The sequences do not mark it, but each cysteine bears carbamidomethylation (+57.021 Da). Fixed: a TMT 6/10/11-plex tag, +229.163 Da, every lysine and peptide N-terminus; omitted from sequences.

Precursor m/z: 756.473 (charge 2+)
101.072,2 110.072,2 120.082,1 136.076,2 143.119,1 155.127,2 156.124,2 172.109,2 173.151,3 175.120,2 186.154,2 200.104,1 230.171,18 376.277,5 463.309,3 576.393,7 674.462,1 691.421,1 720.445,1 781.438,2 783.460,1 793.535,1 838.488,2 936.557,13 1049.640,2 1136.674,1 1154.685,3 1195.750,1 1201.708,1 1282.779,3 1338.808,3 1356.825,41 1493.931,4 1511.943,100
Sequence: SKFDISK, firm
Modifications: only the fixed ones; Explained intensity: 66%; From protein: Aminotransferase (asdA, Q0K7D7); Protein positions: 2-8; Residues whose order the peaks leave open: none
Peak annotations: 376.277 (y1), 463.309 (y2), 576.393 (y3), 691.421 (y4), 838.488 (y5), 1195.750 (y6), 674.462 (b2), 936.557 (b4), 1049.640 (b5), 1136.674 (b6), 793.535 (a3), 1511.943 (precursor), 120.082 (imm F), 230.171 (whole tag)

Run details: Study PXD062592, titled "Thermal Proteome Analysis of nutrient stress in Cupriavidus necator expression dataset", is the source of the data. Species of origin: Cupriavidus necator H16. Sample conditions: strain: H16; material: cells. The enzyme used for digestion was trypsin. Measured on Q Exactive. The software merged each recognised isotope cluster into one peak at charge 1.